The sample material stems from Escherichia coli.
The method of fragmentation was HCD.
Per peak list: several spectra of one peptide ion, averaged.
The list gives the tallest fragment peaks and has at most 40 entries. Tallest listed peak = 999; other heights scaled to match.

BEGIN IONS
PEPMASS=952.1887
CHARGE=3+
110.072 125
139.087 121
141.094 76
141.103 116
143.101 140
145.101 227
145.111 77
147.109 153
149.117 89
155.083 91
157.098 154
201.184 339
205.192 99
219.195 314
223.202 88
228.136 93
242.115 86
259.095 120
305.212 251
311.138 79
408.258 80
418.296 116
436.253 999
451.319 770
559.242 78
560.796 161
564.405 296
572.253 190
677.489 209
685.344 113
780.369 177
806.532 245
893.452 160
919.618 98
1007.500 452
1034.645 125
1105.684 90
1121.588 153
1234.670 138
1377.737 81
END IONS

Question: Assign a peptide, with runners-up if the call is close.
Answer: (+304.21)-MPSC(+57.02)INIISGPSSTADIELIK(+304.21)
Probability: 99%
Competing matches: none

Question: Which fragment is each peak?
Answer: 451.319 y1, 564.405 y2, 677.489 y3, 806.532 y4, 919.618 y5, 1034.645 y6, 1105.684 y7, 436.253 b1, 780.369 b4, 893.452 b5, 1007.500 b6, 1377.737 b10, 408.258 a1, 155.083 GP internal, 228.136 IN internal, 242.115 SGP internal, 559.242 PSSTAD internal, 572.253 PSC(+57.02)IN internal, 685.344 PSC(+57.02)INI internal, 305.212 tag ion

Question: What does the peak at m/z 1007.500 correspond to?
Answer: The peak at m/z 1007.500 is the ion b6, which here means the first 6 residues (MPSCIN), charge 1+.

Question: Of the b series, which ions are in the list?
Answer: b1, b4, b5, b6 and b10.